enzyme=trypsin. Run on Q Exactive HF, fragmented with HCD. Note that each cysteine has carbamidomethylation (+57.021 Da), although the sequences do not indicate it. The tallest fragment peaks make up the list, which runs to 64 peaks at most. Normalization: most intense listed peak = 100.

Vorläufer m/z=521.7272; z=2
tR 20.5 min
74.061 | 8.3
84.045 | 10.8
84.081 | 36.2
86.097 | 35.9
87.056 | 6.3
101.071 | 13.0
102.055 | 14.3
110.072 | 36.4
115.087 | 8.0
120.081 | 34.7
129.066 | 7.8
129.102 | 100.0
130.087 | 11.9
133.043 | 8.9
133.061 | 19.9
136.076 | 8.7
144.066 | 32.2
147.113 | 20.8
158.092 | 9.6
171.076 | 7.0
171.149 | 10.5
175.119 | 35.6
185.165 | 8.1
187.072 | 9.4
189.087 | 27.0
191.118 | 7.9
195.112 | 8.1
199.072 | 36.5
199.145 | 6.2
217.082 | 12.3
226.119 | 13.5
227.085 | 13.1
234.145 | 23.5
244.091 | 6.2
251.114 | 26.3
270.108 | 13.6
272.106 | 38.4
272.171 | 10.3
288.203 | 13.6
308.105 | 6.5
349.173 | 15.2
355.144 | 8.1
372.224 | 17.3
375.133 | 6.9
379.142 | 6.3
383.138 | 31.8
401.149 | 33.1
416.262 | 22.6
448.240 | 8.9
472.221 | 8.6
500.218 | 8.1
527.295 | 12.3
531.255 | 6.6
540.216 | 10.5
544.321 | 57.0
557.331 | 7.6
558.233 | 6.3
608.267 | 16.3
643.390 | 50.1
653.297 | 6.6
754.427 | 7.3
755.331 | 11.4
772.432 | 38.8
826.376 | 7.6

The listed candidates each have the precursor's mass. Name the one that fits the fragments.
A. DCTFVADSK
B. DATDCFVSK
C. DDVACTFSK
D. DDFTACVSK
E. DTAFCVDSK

Option E. Matches (b and y ions) = 3 for A, 4 for B, 2 for C, 2 for D and 8 for E.

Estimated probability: 99%
Explained peaks: 74.06 = Imm-T, 84.08 = Imm-K-NH3, 120.08 = Imm-F, 129.10 = y(1)-H2O, 130.09 = y(1)-NH3, 133.04 = Imm-C(cam), 147.11 = y(1), 189.09 = a(2), 199.07 = b(2)-H2O, 217.08 = b(2), 234.15 = y(2), 270.11 = b(3)-H2O, 349.17 = y(3), 375.13 = internal-CVD, 379.14 = internal-AFC, 448.24 = y(4), 608.27 = y(5), 755.33 = y(6), 826.38 = y(7)